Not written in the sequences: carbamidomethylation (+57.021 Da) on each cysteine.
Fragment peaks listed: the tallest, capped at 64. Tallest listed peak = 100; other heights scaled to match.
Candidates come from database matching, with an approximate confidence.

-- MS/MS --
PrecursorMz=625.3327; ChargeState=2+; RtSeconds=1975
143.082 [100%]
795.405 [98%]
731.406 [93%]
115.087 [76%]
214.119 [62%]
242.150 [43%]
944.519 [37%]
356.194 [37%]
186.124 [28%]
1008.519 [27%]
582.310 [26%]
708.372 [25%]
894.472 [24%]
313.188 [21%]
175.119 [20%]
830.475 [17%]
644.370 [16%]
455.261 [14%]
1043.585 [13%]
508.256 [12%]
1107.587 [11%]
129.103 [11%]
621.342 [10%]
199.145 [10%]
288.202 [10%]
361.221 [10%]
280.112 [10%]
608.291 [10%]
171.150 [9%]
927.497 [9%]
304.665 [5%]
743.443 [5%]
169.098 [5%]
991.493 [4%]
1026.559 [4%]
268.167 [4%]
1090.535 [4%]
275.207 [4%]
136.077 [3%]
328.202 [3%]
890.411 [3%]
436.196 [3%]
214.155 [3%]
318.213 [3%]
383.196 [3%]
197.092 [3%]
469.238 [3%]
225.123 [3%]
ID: (carb)-VVNVSSIM(ox)SVR
ID confidence: 0.90
Modified residues: carbamylation on the N-terminus and oxidation on M8 | Elemental formula: C51H92N16O18S | Calculated monoisotopic mass: 1248.6496 Da | Mass error: +1.0 ppm | Intensity explained: 85% | Bonds covered: 9 of 10 | From protein: Carbonyl reductase [NADPH] 1 (CBR1, P16152) | Taxon: Homo sapiens | Measured neutral mass: 1248.651 Da | Stretches of unproven order: S9-V10
Marked peaks: 115.087 -> a(1); 143.082 -> b(1); 175.119 -> y(1); 186.124 -> int(VN-28); 214.119 -> int(VN); 214.155 -> a(2); 242.150 -> b(2); 313.188 -> int(VNV); 328.202 -> a(3); 356.194 -> b(3); 361.221 -> y(3); 455.261 -> b(4); 508.256 -> y(4); 621.342 -> y(5); 644.370 -> y(6)-64; 708.372 -> y(6); 731.406 -> y(7)-64; 795.405 -> y(7); 830.475 -> y(8)-64; 894.472 -> y(8); 944.519 -> y(9)-64; 991.493 -> y(9)-17; 1008.519 -> y(9); 1043.585 -> y(10)-64; 1107.587 -> y(10)

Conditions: This sample is of Homo sapiens origin. Recorded for this sample: material: cell lysate GST pull-down; extract: GST affinity purification, tryptic peptides. The peptides result from digestion with trypsin. Acquisition: HCD on Q Exactive.